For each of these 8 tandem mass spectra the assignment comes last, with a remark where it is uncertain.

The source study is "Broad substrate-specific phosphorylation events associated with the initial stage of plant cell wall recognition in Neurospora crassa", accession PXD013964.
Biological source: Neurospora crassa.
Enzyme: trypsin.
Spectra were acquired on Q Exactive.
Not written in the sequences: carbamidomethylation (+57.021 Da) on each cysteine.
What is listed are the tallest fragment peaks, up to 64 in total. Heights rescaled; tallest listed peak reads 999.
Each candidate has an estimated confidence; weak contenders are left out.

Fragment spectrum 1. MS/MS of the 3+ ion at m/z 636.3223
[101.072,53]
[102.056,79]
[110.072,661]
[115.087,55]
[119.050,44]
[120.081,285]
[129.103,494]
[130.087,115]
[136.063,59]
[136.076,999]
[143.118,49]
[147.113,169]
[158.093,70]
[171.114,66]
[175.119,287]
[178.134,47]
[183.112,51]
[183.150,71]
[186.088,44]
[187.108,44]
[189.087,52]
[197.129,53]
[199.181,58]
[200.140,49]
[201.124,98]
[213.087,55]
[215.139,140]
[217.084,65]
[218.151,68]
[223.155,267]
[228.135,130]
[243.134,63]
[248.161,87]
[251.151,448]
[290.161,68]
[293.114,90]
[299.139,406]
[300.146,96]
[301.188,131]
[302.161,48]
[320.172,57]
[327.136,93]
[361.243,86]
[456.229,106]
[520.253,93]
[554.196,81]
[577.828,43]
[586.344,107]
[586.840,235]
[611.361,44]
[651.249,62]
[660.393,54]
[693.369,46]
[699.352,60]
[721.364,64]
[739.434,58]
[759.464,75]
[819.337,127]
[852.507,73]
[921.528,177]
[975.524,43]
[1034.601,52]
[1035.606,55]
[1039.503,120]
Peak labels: 147.11 [y1 +K], 248.16 [y2 +T], 361.24 [y3 +L], 660.39 [y6 +EAV], 759.46 [y7 +V], 975.52 [y9 +SE], 554.20 [b4], 651.25 [b5 +P], 819.34 [b7 +PA], 129.10 [y1-H2O], 130.09 [y1-NH3], 721.36 [b7-H3PO4], 102.06 [imm E]
Likeliest peptide: RTS(ph)EPPALSEVEAVLTK [55%]; else RT(ph)SEPPALSEVEAVLTK [35%]

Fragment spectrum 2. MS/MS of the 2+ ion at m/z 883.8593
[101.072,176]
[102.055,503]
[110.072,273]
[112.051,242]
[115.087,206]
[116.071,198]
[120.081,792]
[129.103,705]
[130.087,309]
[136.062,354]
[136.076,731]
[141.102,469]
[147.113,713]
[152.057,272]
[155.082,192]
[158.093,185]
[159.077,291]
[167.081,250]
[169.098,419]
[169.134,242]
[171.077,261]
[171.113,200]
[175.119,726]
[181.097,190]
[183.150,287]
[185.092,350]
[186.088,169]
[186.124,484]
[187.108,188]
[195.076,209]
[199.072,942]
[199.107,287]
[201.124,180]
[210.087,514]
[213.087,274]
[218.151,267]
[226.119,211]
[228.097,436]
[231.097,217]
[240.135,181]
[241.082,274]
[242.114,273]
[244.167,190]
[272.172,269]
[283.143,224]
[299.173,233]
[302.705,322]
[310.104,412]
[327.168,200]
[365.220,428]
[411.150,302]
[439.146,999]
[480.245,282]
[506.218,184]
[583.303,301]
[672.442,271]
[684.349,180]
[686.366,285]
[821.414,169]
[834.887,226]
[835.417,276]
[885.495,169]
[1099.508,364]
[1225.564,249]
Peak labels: 147.11 [y1 +K], 218.15 [y2 +A], 365.22 [y3 +F], 480.25 [y4 +D], 821.41 [y7 +NNL], 1099.51 [y9 +DY], 129.10 [y1-H2O], 130.09 [y1-NH3], 201.12 [y2-NH3], 241.08 [b2-H2O], 102.06 [a1], 231.10 [a2], 834.89 [parent-H3PO4^2], 120.08 [imm F], 136.08 [imm Y]
Likeliest peptide: EES(ph)EIDYNNLDFAK [90%]
Formula: C73H108N17O32P | Error: -2.5 ppm | Explained intensity: 29%

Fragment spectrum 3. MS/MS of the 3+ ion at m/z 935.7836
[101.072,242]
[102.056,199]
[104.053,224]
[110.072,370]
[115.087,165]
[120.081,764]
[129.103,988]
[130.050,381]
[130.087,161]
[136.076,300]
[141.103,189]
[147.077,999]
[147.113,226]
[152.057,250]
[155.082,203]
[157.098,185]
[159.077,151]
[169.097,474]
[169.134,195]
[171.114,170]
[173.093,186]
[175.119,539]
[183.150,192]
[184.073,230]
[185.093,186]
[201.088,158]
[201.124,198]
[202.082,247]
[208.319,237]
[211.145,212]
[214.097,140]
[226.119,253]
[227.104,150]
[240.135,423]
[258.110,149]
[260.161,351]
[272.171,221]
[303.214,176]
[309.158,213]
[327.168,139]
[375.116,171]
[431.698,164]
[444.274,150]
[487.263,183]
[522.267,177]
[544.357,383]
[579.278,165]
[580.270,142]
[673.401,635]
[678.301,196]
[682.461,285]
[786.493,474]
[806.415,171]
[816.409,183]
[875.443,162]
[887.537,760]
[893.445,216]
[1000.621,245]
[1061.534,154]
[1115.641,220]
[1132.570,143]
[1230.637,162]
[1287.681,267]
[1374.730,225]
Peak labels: 147.11 [y1 +K], 303.21 [y2 +R], 544.36 [y4 +QL], 673.40 [y5 +E], 786.49 [y6 +I], 887.54 [y7 +T], 444.27 [y7^2], 1000.62 [y8 +L], 1115.64 [y9 +D], 1287.68 [y11 +GD], 1374.73 [y12 +S], 157.10 [b2 +VG], 678.30 [b6], 580.27 [b11^2], 130.09 [y1-NH3], 240.14 [b3-H2O], 327.17 [b4-H3PO4], 806.42 [b8-H3PO4], 893.45 [b9-H3PO4], 1061.53 [b11-H3PO4], 1132.57 [b12-H3PO4], 129.10 [a2], 375.12 [int(SGDD)], 101.07 [imm Q], 102.06 [imm E]
Likeliest peptide: VGTS(ph)PRPESPAASNSGDDLTIEQLRK [65%]; else VGT(ph)SPRPESPAASNSGDDLTIEQLRK [30%]

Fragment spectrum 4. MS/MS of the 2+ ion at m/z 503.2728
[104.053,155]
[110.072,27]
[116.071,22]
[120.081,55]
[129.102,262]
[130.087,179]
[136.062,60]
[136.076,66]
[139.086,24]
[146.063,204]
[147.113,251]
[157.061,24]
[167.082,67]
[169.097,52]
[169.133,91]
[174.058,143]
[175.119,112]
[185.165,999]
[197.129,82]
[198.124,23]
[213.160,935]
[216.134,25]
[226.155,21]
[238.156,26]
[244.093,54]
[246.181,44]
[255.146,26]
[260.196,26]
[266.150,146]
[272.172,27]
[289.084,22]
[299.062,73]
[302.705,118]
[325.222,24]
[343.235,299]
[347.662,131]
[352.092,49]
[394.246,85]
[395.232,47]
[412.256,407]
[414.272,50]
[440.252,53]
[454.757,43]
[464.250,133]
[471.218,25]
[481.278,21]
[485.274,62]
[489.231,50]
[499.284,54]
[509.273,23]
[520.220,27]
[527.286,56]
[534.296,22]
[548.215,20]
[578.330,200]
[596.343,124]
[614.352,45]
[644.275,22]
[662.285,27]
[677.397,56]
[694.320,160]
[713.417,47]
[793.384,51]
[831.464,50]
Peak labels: 147.11 [y1 +K], 246.18 [y2 +V], 343.24 [y3 +P], 694.32 [y6 +PSS(ph)], 347.66 [y6^2], 793.38 [y7 +V], 213.16 [b2 +VL], 129.10 [y1-H2O], 130.09 [y1-NH3], 325.22 [y3-H2O], 412.26 [y4-H3PO4], 499.28 [y5-H3PO4], 596.34 [y6-H3PO4], 185.17 [a2], 169.13 [int(VP-CO)], 197.13 [int(VP)], 352.09 [int(PSS(ph))], 548.22 [int(PSS(ph)PV)]
Likeliest peptide: VLVPSS(ph)PVK [80%]; else VLVPS(ph)SPVK [20%]

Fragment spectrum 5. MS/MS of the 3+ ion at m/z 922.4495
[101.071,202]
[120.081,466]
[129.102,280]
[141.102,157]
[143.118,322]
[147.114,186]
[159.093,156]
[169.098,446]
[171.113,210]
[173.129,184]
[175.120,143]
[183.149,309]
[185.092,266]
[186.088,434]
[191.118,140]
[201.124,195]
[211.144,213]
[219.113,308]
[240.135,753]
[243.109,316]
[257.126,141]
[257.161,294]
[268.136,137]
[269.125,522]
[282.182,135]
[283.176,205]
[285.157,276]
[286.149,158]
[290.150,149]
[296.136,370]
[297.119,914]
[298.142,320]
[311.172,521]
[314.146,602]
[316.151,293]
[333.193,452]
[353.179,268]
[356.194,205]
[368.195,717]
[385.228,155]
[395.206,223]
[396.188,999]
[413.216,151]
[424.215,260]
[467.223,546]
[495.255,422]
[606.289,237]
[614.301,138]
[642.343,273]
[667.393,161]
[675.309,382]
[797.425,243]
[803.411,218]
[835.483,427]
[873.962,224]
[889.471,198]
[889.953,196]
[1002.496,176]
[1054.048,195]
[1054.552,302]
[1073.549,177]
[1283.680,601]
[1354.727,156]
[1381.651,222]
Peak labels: 147.11 [y1 +K], 333.19 [y2 +W], 606.29 [y5 +GSE], 1381.65 [y12], 186.09 [b2 +QG], 243.11 [b3 +G], 314.15 [b4 +A], 413.22 [b5 +V], 129.10 [y1-H2O], 675.31 [y6-H3PO4], 803.41 [y7-H3PO4], 1002.50 [y9-H3PO4], 1073.55 [y10-H3PO4], 1283.68 [y12-H3PO4], 642.34 [y12-H3PO4^2], 1354.73 [y13-H3PO4], 797.43 [y16-H3PO4^2], 889.47 [y18-H3PO4^2], 296.14 [b4-H2O], 297.12 [b4-NH3], 395.21 [b5-H2O], 396.19 [b5-NH3], 467.22 [b6-NH3], 614.30 [b7-NH3], 101.07 [a1], 286.15 [a4], 141.10 [int(PA-CO)], 143.12 [int(AV-CO)], 169.10 [int(PA)], 171.11 [int(AV)], 183.15 [int(PI-CO)], 185.09 [int(PS)], 191.12 [int(AF-CO)], 211.14 [int(PI)], 219.11 [int(AF)], 240.14 [int(PAA)], 257.16 [int(QK)], 282.18 [int(API)], 285.16 [int(GGAV)], 290.15 [int(AFA)], 311.17 [int(PAAA)], 495.26 [int(PSPAAA)], 120.08 [imm F], 159.09 [imm W]
Likeliest peptide: QGGAVAFASTPSPAAAPIAAQKS(ph)GSEWK [85%]; else QGGAVAFASTPSPAAAPIAAQKSGS(ph)EWK [15%]
Formula: C119H186N33O41P | Error: +1.6 ppm | Explained intensity: 73%

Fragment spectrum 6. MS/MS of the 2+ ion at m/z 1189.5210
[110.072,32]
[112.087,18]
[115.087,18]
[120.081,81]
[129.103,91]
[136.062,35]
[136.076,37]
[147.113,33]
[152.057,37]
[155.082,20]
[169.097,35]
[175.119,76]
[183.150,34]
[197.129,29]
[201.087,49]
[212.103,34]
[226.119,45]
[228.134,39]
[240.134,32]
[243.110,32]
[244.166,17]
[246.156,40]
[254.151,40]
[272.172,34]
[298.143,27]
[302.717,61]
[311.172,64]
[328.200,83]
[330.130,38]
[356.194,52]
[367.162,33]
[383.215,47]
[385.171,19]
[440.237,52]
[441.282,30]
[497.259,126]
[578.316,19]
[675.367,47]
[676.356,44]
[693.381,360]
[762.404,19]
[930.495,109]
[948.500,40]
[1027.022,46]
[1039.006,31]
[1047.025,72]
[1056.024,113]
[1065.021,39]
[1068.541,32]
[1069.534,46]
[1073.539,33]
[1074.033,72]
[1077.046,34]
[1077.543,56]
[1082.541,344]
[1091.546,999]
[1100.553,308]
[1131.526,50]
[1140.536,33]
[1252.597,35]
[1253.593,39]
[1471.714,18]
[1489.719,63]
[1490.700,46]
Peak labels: 246.16 [y2 +RA], 383.22 [y3 +H], 440.24 [y4 +G], 497.26 [y5 +G], 693.38 [y7 +PV], 1471.71 [y14], 676.36 [y7-NH3], 762.40 [y8-H3PO4], 930.50 [y10-H3PO4], 1253.59 [y12-H2O], 298.14 [b3-H2O], 385.17 [b4-H3PO4], 1252.60 [b11-H3PO4], 1140.54 [parent-H3PO4^2], 254.15 [int(PVG)], 311.17 [int(PVGG)], 110.07 [imm H], 112.09 [imm R-NH3], 120.08 [imm F], 136.08 [imm Y]
Likeliest peptide: ESVS(ph)FYNTVSRPAS(ph)PVGGHRA [45%]; else ES(ph)VSFYNTVSRPAS(ph)PVGGHRA [20%]; else ESVSFYNTVS(ph)RPAS(ph)PVGGHRA [20%]

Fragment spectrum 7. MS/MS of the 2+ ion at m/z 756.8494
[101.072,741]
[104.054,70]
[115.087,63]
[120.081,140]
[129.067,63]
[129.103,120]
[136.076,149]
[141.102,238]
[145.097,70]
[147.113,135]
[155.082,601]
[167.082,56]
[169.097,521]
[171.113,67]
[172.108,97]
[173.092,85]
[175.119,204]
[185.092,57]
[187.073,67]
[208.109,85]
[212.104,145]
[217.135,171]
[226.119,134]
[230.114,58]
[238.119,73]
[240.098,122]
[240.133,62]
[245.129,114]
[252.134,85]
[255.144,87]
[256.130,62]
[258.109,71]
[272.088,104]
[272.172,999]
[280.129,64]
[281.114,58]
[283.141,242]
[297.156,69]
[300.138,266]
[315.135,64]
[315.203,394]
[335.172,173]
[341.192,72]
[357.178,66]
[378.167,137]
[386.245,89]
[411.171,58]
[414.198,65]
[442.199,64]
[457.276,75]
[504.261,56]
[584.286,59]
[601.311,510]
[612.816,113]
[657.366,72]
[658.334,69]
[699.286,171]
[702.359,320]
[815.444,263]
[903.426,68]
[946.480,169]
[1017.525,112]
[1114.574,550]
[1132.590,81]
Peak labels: 175.12 [y1 +R], 272.17 [y2 +P], 699.29 [y5 +PYS(ph)], 173.09 [b2 +AT], 255.14 [y2-NH3], 341.19 [y3-H3PO4], 504.26 [y4-H3PO4], 601.31 [y5-H3PO4], 702.36 [y6-H3PO4], 815.44 [y7-H3PO4], 946.48 [y8-H3PO4], 1017.53 [y9-H3PO4], 1114.57 [y10-H3PO4], 155.08 [b2-H2O], 283.14 [b3-H2O], 145.10 [a2], 141.10 [int(PA-CO)], 169.10 [int(PA)], 212.10 [int(TQ-H2O)], 226.12 [int(QP)], 230.11 [int(TQ)], 297.16 [int(QPA)], 300.14 [int(PAM)], 101.07 [imm Q], 104.05 [imm M], 136.08 [imm Y]
Likeliest peptide: ATQPAMLTPYS(ph)PR [99%]
Formula: C63H102N17O22PS | Error: -0.1 ppm | Explained intensity: 66%

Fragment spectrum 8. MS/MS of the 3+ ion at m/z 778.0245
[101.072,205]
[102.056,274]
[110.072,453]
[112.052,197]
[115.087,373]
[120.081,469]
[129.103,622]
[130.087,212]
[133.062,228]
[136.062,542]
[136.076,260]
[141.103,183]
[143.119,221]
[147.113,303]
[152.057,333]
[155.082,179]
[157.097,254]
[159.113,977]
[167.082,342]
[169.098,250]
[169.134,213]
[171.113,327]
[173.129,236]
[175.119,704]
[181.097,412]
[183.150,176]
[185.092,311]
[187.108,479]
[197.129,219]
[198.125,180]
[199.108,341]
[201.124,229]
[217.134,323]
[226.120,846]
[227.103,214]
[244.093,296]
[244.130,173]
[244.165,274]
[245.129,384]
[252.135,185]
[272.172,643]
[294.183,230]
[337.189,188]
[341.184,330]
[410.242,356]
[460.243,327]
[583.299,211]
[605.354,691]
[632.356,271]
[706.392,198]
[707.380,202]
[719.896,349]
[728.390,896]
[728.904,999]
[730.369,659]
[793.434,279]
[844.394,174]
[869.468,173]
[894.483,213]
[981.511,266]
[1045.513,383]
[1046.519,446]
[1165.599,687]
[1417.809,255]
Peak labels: 175.12 [y1 +R], 272.17 [y2 +P], 605.35 [y5 +PVH], 706.39 [y6 +T], 793.43 [y7 +S], 894.48 [y8 +T], 981.51 [y9 +S], 1165.60 [y11 +PS], 583.30 [y11^2], 187.11 [b2 +SV], 244.13 [b3 +G], 169.10 [b2-H2O], 226.12 [b3-H2O], 844.39 [b9-H3PO4], 159.11 [a2], 101.07 [imm Q], 102.06 [imm E], 110.07 [imm H], 120.08 [imm F]
Likeliest peptide: SVGSGFT(ph)PEPQPSSTSTPVHPR [85%]; else SVGS(ph)GFTPEPQPSSTSTPVHPR [10%]
Formula: C97H151N28O37P | Error: -0.7 ppm | Explained intensity: 36%